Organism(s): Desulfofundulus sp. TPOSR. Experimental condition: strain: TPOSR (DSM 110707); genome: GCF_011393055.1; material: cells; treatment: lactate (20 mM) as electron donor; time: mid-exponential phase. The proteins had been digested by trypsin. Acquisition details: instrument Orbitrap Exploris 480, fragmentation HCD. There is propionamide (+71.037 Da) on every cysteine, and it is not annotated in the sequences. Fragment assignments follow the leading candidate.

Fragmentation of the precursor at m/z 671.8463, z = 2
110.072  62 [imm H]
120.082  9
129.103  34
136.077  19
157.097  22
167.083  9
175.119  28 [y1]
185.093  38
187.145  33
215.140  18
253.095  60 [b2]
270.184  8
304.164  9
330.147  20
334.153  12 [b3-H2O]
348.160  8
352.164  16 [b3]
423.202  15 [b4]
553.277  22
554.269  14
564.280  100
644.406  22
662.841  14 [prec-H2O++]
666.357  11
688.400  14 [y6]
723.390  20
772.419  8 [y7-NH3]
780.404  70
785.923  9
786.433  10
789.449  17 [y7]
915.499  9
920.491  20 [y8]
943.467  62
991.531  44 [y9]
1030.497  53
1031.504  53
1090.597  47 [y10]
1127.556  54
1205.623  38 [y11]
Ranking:
#1 HDVAMTGEITLR - 0.99
Modified residues: none; Calculated mass: 1341.6711 Da; Share of listed intensity explained: 35%; Backbone bonds with an ion: 7 of 11; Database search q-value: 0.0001; Neutral mass: 1341.678 Da
Likely interfering peptide: LTPSYGGISYQR [z=2] - 215.140 -> b2, 553.277 -> y4, 666.357 -> y5, 780.404 -> y7, 943.467 -> y8, 1030.497 -> y9, 1127.556 -> y10